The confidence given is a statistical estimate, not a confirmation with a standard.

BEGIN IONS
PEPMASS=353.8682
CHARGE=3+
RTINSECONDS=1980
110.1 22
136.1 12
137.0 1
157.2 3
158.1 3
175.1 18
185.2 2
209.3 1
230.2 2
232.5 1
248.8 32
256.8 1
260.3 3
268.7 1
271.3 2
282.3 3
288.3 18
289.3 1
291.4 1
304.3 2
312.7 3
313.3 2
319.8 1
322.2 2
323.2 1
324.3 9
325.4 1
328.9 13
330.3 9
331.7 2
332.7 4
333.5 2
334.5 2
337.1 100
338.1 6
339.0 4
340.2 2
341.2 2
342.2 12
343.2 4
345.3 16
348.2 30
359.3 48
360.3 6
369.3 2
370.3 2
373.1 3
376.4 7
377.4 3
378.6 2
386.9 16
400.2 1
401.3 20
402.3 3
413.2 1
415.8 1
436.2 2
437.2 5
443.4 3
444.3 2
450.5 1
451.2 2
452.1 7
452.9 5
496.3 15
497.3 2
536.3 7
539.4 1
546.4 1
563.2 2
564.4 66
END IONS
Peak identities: 175.1 (y1), 288.3 (y2), 359.3 (y3), 496.3 (y4), 248.8 (y4^2), 330.3 (y5^2), 401.3 (b2), 564.4 (b3), 386.9 (b5^2), 443.4 (b6^2), 157.2 (y1-H2O), 342.2 (y3-NH3 or b4-H2O^2), 348.2 (precursor-H2O^3), 110.1 (imm(H)), 136.1 (imm(Y)), 360.3 (y3 M+1), 402.3 (b2 M+1), 497.3 (y4 M+1)
Peptide call: [TMT6plex]-GNYHALR, very high
Mods: a TMT 6/10/11-plex tag on the N-terminus | Elemental formula: C44[13C]4H75N14[15N]O12 | Precursor mass error: +0.3 ppm | Explained intensity: 56% | Cleavages seen: 5 of 6 | Protein match: La-related protein 1 (PAPYR_2051, A0ABQ8UXJ6) | Position in protein: 481-487 | Stretches of unproven order: G1-N2

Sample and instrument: Taxonomy: Paratrimastix pyriformis. The sample: material: cells; tmt channels: differential centrifugation subcellular fractions (LOPIT). The digest was prepared with trypsin. MS2 spectra: CID, acquired on Orbitrap Fusion. The fragment scans are low resolution (about ±0.5 m/z).